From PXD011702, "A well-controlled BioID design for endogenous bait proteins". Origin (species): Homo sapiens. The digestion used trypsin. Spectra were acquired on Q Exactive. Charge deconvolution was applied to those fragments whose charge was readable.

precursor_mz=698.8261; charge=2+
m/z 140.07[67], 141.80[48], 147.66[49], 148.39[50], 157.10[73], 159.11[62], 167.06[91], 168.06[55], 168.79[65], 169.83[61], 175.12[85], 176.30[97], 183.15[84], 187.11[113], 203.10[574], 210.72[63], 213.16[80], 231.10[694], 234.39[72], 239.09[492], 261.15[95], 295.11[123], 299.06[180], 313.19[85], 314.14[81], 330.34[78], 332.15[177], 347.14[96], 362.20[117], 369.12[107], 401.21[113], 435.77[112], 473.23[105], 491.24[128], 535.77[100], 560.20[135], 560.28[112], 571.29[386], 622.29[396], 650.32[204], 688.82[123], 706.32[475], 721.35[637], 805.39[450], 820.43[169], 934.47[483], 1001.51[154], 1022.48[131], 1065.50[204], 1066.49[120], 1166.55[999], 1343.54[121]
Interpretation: TETMNVVMETNK
Conf.: 99%
Other possibilities: none
PTMs: none; Chemical formula: C56H97N15O22S2; Theoretical neutral mass: 1395.6374 Da; Precursor error: +0.2 ppm; Cleavages seen: 9 of 11; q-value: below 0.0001; Observed mass: 1395.638 Da; Order taken from the database: T1-E2, N11-K12
Peak identities:
| m/z | ion |
|---|---|
| 1166.55 | y10 |
| 231.10 | b2 |
| 721.35 | y6 |
| 203.10 | a2 |
| 934.47 | y8 |
| 622.29 | y5 |
| 1065.50 | y9 |
| 332.15 | b3 |
| 820.43 | y7 |
| 560.20 | b5-NH3 |
| 491.24 | y4 |
| 362.20 | y3 |
| 347.14 | TMN internal |
| 261.15 | y2 |
| 313.19 | NVV internal |
| 314.14 | b3-H2O |